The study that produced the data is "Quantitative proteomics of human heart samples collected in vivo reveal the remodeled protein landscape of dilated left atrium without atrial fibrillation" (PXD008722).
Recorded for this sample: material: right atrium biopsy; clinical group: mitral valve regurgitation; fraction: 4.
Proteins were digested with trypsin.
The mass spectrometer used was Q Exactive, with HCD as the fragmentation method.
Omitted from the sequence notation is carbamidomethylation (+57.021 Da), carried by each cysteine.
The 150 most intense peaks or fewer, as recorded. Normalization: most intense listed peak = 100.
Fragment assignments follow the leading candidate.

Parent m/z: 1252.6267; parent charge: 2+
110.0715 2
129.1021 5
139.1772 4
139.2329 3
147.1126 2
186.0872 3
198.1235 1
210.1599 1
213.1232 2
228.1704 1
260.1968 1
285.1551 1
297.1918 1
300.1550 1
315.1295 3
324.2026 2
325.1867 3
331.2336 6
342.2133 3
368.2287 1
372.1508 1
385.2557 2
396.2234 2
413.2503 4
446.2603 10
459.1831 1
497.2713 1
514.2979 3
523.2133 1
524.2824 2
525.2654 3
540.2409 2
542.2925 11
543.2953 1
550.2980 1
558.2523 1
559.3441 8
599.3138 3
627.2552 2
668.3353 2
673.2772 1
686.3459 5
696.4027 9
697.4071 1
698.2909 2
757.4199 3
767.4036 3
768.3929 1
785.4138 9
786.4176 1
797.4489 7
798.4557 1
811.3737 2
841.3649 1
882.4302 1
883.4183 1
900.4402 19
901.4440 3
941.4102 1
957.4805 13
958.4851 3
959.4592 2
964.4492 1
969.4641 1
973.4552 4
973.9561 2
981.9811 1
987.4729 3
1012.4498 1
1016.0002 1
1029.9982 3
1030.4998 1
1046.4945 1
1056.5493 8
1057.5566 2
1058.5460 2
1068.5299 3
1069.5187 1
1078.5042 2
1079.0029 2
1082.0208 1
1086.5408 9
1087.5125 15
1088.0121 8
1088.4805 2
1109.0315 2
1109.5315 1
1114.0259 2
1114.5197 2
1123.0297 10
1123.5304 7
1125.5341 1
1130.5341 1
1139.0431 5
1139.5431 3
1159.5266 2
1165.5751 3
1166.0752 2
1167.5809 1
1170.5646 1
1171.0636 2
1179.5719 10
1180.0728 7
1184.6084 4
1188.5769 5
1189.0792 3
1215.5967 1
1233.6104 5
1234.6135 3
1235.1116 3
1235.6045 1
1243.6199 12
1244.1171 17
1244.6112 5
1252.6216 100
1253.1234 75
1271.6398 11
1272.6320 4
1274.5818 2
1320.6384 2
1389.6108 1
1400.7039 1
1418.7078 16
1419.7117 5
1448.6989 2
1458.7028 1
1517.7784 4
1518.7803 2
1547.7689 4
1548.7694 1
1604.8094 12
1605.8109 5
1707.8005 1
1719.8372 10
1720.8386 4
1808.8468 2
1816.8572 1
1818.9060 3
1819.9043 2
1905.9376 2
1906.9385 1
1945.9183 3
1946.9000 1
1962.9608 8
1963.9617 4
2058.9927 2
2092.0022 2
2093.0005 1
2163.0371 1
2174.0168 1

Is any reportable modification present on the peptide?
No, none to report.

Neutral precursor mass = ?
The calculation (m/z − 1.00728) × 2 returns 2503.239 Da.

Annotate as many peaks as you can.
110.07 (imm(H)) | 129.10 (y1-H2O) | 147.11 (y1) | 186.09 (internal NA) | 210.16 (b2-H2O) | 228.17 (b2) | 260.20 (y2) | 285.16 (internal VNA) | 300.16 (internal LDA) | 315.13 (internal NAE) | 324.20 (b3-H2O) | 325.19 (b3-NH3) | 331.23 (y3) | 342.21 (b3) | 372.15 (internal NAEG) | 385.26 (a4) | 396.22 (b4-NH3) | 413.25 (b4) | 446.26 (y4) | 514.30 (a5) | 524.28 (b5-H2O) | 525.27 (b5-NH3) | 542.29 (b5) | 543.30 (b5 13C) | 559.34 (y5) | 599.31 (b6) | 668.34 (b7-H2O) | 686.35 (b7) | 696.40 (y6) | 697.41 (y6 13C) | 757.42 (a8) | 767.40 (b8-H2O) | 768.39 (b8-NH3) | 785.41 (b8) | 786.42 (b8 13C) | 797.45 (y7) | 798.46 (y7 13C) | 882.43 (b9-H2O) | 883.42 (b9-NH3) | 900.44 (b9) | 901.44 (b9 13C) | 957.48 (y8) | 958.49 (y8 13C) | 964.45 (b18-H2O++) | 969.46 (b10-H2O) | 973.46 (b18++) | 973.96 (b18++ 13C) | 981.98 (y18++) | 987.47 (b10) | 1030.00 (b19++) | 1030.50 (b19++ 13C) | 1046.49 (y19++) | 1056.55 (y9) | 1057.56 (y9 13C) | 1058.55 (a11) | 1068.53 (b11-H2O) | 1069.52 (b11-NH3) | 1078.50 (b20-H2O++) | 1079.00 (b20-H2O++ 13C) | 1082.02 (y20++) | 1086.54 (b11) | 1087.51 (b20++) | 1088.01 (b20++ 13C) | 1114.03 (b21-H2O++) | 1114.52 (b21-H2O++ 13C) | 1123.03 (b21++) | 1123.53 (b21++ 13C) | 1130.53 (y21-NH3++) | 1139.04 (y21++) | 1139.54 (y21++ 13C) | 1167.58 (y10-NH3) | 1170.56 (b22-H2O++) | 1171.06 (b22-H2O++ 13C) | 1179.57 (b22++) | 1180.07 (b22++ 13C) | 1184.61 (y10) | 1188.58 (y22++) | 1189.08 (y22++ 13C) | 1215.60 (b12-H2O) | 1233.61 (b12) | 1234.61 (b12 13C) | 1243.62 (p-H2O++) | 1244.12 (p-H2O++ 13C) | 1244.61 (p-H2O++ 13C2) | 1252.62 (p++) | 1253.12 (p++ 13C) | 1271.64 (y11) | 1272.63 (y11 13C) | 1320.64 (b13) | 1400.70 (y12-H2O) | 1418.71 (y12) | 1419.71 (y12 13C) | 1448.70 (b14) | 1517.78 (y13) | 1518.78 (y13 13C) | 1547.77 (b15) | 1548.77 (b15 13C) | 1604.81 (y14) | 1605.81 (y14 13C) | 1707.80 (b16) | 1719.84 (y15) | 1720.84 (y15 13C) | 1808.85 (b17) | 1818.91 (y16) | 1819.90 (y16 13C) | 1905.94 (y17) | 1906.94 (y17 13C) | 1945.92 (b18) | 1962.96 (y18) | 1963.96 (y18 13C) | 2058.99 (b19) | 2092.00 (y19) | 2093.00 (y19 13C) | 2163.04 (y20) | 2174.02 (b20)

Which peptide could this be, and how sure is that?
KVNAEGSVDSVFSQVCTHLDALK, 99%